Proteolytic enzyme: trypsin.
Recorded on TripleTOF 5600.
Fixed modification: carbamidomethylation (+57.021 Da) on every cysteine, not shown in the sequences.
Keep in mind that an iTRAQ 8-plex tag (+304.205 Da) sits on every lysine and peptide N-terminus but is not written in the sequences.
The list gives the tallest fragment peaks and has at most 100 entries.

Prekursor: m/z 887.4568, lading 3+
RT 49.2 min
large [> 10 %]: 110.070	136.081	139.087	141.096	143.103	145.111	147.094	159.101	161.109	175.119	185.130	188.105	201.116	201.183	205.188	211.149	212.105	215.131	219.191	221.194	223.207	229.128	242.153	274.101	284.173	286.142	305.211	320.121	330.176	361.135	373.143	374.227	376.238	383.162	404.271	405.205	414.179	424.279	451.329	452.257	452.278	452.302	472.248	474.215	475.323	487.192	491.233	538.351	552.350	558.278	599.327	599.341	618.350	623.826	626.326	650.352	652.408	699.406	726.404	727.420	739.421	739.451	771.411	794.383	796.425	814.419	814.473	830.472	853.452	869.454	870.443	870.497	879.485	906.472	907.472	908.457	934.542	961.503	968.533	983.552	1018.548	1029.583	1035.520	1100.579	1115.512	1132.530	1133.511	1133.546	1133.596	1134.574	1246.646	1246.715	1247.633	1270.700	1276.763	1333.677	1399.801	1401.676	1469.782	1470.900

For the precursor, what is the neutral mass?
It is 2659.349 Da, since (m/z − 1.00728) × 3 gives that value.

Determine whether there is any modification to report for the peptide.
No modifications to list.

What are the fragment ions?
538.351,y(2) +SK
739.421,y(4) +SN
983.552,y(6) +IM
452.278,b(1) +F
599.341,b(2) +F
727.420,b(3) +Q
961.503,b(5) +SF
1018.548,b(6) +G
1133.546,b(7) +D
1246.646,b(8) +L
1333.677,b(9) +S
853.452,y(5)-NH3
796.425,b(4)-H2O
424.279,a(1)
699.406,a(3)
305.211,whole tag

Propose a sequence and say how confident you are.
  FFQSFGDLSSADAIMSNSK, probability 99%

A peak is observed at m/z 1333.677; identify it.
The ion b(9) gives the peak at m/z 1333.677; it corresponds to the first 9 residues (FFQSFGDLS), charge 1+.